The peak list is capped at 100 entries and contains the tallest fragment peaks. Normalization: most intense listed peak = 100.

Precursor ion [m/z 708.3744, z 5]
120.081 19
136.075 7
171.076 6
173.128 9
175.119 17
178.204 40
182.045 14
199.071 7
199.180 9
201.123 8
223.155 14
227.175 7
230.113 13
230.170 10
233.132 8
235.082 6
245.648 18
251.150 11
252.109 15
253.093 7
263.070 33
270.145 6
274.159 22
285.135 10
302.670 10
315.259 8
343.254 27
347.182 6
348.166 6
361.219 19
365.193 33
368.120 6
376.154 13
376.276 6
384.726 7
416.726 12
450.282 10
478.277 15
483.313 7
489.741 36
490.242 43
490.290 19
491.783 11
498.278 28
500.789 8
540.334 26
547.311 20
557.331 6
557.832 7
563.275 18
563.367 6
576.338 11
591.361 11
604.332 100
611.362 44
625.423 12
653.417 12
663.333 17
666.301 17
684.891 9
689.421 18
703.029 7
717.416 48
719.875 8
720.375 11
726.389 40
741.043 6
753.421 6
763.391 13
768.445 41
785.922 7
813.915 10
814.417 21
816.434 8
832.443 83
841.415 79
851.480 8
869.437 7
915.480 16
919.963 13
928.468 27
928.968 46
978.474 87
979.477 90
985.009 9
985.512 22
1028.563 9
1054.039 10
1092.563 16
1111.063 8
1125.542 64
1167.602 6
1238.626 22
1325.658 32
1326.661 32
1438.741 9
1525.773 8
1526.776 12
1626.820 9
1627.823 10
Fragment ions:
mz,ion
604.332,b4
979.477,b7
978.474,y8
832.443,b6
841.415,y7
1125.542,y9
717.416,b5
928.968,y16(2+) iso1
611.362,y5
490.242,y8(2+) iso1
768.445,b6-CH4SO
726.389,y6
489.741,y8(2+)
365.193,int(LNH)
263.070,int(DM[Oxidation])
1326.661,y11 iso1
1325.658,y11
498.278,y4
928.468,y16(2+)
343.254,b1
540.334,b4-CH4SO
1238.626,y10
547.311,b3
120.081,imm(F)
361.219,y3
490.290,b2
689.421,a5
563.275,y9(2+)
663.333,y11(2+)
175.119,y1
915.480,b7-CH4SO
1092.563,b8
478.277,int(ILNH)
252.109,int(NH)
223.155,int(HI-CO)
763.391,y13(2+)
376.154,int(LDM[Oxidation])
230.113,int(TQ)
919.963,y16-NH3(2+)
653.417,b5-CH4SO
1526.776,y13 iso1
720.375,y12(2+) iso1
251.150,int(HI)
576.338,a4
1627.823,y14 iso1
230.170,intact tag
813.915,y14(2+)
285.135,int(FH)
173.128,int(SL-CO)
1028.563,b8-CH4SO
1626.820,y14
985.009,y17(2+)
1438.741,y12
199.180,int(LI-CO)
1525.773,y13
315.259,a1
719.875,y12(2+)
201.123,int(SL)
869.437,y15-NH3(2+)
253.093,int(HD)
227.175,int(LI)
483.313,b3-CH4SO
368.120,int(HDD)
Peptide: [TMT6plex]-LM[Oxidation]GGLDM[Oxidation]LILNHITQTSLSLFHDDIHSVR 0.99
Elemental formula: C152[13C]4H254N41[15N]O47S2
Protein match: 11-beta-hydroxysteroid dehydrogenase 1 (Hsd11b1, P50172)
Residues whose order the peaks leave open: I9-H12, T14-Q15, S27-V28

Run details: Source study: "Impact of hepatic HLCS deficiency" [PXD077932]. Origin (species): Mus musculus. Recorded for this sample: run type: fraction series; material: liver; genotype: Hlcs floxed; time: 24 h fasted; tmt mix: eGFP-injected control and iCre-injected Hlcs liver knockout; fraction: 24. enzyme=trypsin. Spectra were acquired by HCD fragmentation; the instrument was Orbitrap Fusion Lumos.